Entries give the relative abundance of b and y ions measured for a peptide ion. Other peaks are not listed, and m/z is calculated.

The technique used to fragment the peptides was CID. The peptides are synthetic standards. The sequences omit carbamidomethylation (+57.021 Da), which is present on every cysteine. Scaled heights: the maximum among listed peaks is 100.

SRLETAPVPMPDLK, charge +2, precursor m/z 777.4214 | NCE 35
(1407.730 10) = b_13|(1310.702 2) = y_12|(1294.646 62) = b_12|(1197.618 2) = y_11|(1179.619 2) = b_11
(1082.566 70) = b_10|(1068.576 6) = y_10|(967.528 7) = y_9|(951.526 4) = b_9|(896.491 17) = y_8
(854.473 100) = b_8|(755.405 24) = b_7|(704.369 5) = b_13²⁺|(700.370 65) = y_6|(658.352 15) = b_6
(647.827 1) = b_12²⁺|(603.317 4) = y_5|(587.315 4) = b_5|(534.792 2) = y_10²⁺|(486.267 7) = b_4
(476.267 5) = b_9²⁺|(472.277 31) = y_4|(375.224 2) = y_3|(357.224 1) = b_3|(260.197 19) = y_2
(244.140 1) = b_2

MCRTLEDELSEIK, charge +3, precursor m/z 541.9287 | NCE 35
(1148.507 2) = b_9|(1035.423 9) = b_8|(962.468 16) = y_8|(906.381 6) = b_7|(833.425 43) = y_7
(791.354 19) = b_6|(746.869 100) = y_12²⁺|(739.337 6) = b_12²⁺|(718.398 21) = y_6|(682.795 15) = b_11²⁺
(666.854 33) = y_11²⁺|(662.311 19) = b_5|(618.273 6) = b_10²⁺|(589.356 50) = y_5|(574.757 14) = b_9²⁺
(549.227 4) = b_4|(518.215 28) = b_8²⁺|(481.737 2) = y_8²⁺|(476.271 57) = y_4|(453.694 32) = b_7²⁺
(448.180 4) = b_3|(417.216 5) = y_7²⁺|(396.181 22) = b_6²⁺|(389.239 5) = y_3|(359.703 1) = y_6²⁺
(331.659 7) = b_5²⁺|(295.181 3) = y_5²⁺|(292.078 4) = b_2|(275.117 3) = b_4²⁺|(260.197 22) = y_2

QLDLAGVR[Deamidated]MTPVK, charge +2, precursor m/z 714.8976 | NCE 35
(1282.682 8) = b_12|(1187.645 23) = y_11|(1086.561 22) = b_10|(1072.618 12) = y_10|(985.514 16) = b_9
(959.534 45) = y_9|(888.497 100) = y_8|(854.473 4) = b_8|(831.476 12) = y_7|(732.407 55) = y_6
(697.388 52) = b_7|(650.868 1) = y_12²⁺|(598.320 3) = b_6|(594.326 1) = y_11²⁺|(575.322 21) = y_5
(541.298 22) = b_5|(536.813 2) = y_10²⁺|(480.271 2) = y_9²⁺|(470.261 7) = b_4|(444.752 2) = y_8²⁺
(444.282 35) = y_4|(427.740 2) = b_8²⁺|(357.177 8) = b_3|(343.234 35) = y_3|(242.150 4) = b_2

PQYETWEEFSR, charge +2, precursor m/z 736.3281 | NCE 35
(1374.596 4) = y_10|(1297.537 2) = b_10|(1246.537 100) = y_9|(1210.505 4) = b_9|(1083.474 38) = y_8
(1063.437 6) = b_8|(954.432 43) = y_7|(934.394 7) = b_7|(853.384 28) = y_6|(805.352 6) = b_6
(687.802 4) = y_10²⁺|(667.305 23) = y_5|(619.272 7) = b_5|(542.241 1) = y_8²⁺|(538.262 20) = y_4
(518.225 12) = b_4|(427.196 1) = y_6²⁺|(409.219 11) = y_3|(389.182 13) = b_3|(262.151 4) = y_2
(226.119 15) = b_2

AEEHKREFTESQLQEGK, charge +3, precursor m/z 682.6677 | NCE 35
(1295.611 4) = y_11|(1257.586 3) = b_10|(1166.569 4) = y_10|(1128.543 1) = b_9|(1027.496 5) = b_8
(1019.500 14) = y_9|(987.979 1) = y_16²⁺|(950.445 29) = b_16²⁺|(923.458 31) = y_15²⁺|(921.935 100) = b_15²⁺
(918.453 20) = y_8|(880.427 2) = b_7|(858.937 35) = y_14²⁺|(857.413 56) = b_14²⁺|(793.384 43) = b_13²⁺
(790.407 59) = y_13²⁺|(789.410 36) = y_7|(751.385 2) = b_6|(736.842 21) = b_12²⁺|(726.360 42) = y_12²⁺
(702.378 7) = y_6|(672.813 37) = b_11²⁺|(648.309 3) = y_11²⁺|(629.297 48) = b_10²⁺|(595.283 11) = b_5
(583.788 2) = y_10²⁺|(574.320 22) = y_5|(564.775 19) = b_9²⁺|(514.251 21) = b_8²⁺|(467.188 11) = b_4
(461.235 9) = y_4|(440.717 7) = b_7²⁺|(395.209 6) = y_7²⁺|(376.196 2) = b_6²⁺|(333.177 9) = y_3
(330.130 1) = b_3|(298.145 3) = b_5²⁺|(234.098 2) = b_4²⁺|(231.121 1) = y_4²⁺|(204.134 9) = y_2
(201.087 2) = b_2

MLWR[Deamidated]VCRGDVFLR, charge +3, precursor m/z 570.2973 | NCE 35
(789.422 17) = y_12²⁺|(767.887 1) = b_12²⁺|(732.880 100) = y_11²⁺|(711.344 3) = b_11²⁺|(706.388 5) = y_6
(687.365 2) = b_5|(649.367 1) = y_5|(639.840 10) = y_10²⁺|(637.810 3) = b_10²⁺|(588.296 6) = b_4
(561.298 28) = y_9²⁺|(534.340 6) = y_4|(530.763 1) = b_8²⁺|(511.764 20) = y_8²⁺|(502.252 4) = b_7²⁺
(435.271 5) = y_3|(431.748 3) = y_7²⁺|(431.211 8) = b_3|(344.186 2) = b_5²⁺|(245.132 8) = b_2
(218.139 1) = y_3²⁺

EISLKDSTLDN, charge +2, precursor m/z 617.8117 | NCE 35
(1105.573 6) = y_10|(1102.563 32) = b_10|(992.490 98) = y_9|(987.536 59) = b_9|(905.457 15) = y_8
(874.452 32) = b_8|(792.373 48) = y_7|(773.404 48) = b_7|(686.372 9) = b_6|(664.278 19) = y_6
(571.345 28) = b_5|(553.290 43) = y_10²⁺|(551.785 100) = b_10²⁺|(549.251 35) = y_5|(496.748 20) = y_9²⁺
(494.271 6) = b_9²⁺|(462.219 20) = y_4|(453.232 18) = y_8²⁺|(443.250 10) = b_4|(437.729 8) = b_8²⁺
(396.690 41) = y_7²⁺|(387.206 2) = b_7²⁺|(361.172 30) = y_3|(343.690 24) = b_6²⁺|(330.166 17) = b_3
(286.176 14) = b_5²⁺|(248.088 72) = y_2|(243.134 70) = b_2

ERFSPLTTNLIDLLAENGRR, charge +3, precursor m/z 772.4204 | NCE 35
(1813.969 5) = b_16|(1796.002 3) = y_16|(1500.806 2) = b_13|(1484.818 2) = y_13|(1387.722 35) = b_12
(1269.727 2) = y_11|(1159.611 10) = b_10|(1156.643 5) = y_10|(1071.071 60) = b_19²⁺|(1046.526 30) = b_9
(1043.559 12) = y_9|(1015.555 78) = y_18²⁺|(964.510 3) = b_17²⁺|(942.021 23) = y_17²⁺|(932.484 7) = b_8
(928.532 12) = y_8|(898.505 53) = y_16²⁺|(849.979 2) = y_15²⁺|(842.967 10) = b_15²⁺|(831.436 7) = b_7
(815.448 15) = y_7|(807.448 22) = b_14²⁺|(793.436 25) = y_14²⁺|(750.906 100) = b_13²⁺|(742.913 22) = y_13²⁺
(730.388 88) = b_6|(702.364 22) = y_6|(694.364 17) = b_12²⁺|(692.389 12) = y_12²⁺|(636.851 12) = b_11²⁺
(635.367 2) = y_11²⁺|(631.327 3) = y_5|(580.309 28) = b_10²⁺|(578.825 15) = y_10²⁺|(523.767 7) = b_9²⁺
(522.283 2) = y_9²⁺|(520.251 8) = b_4|(502.284 5) = y_4|(466.745 7) = b_8²⁺|(464.770 52) = y_8²⁺
(416.222 10) = b_7²⁺|(388.242 3) = y_3|(351.686 12) = y_6²⁺|(331.220 8) = y_2|(286.151 8) = b_2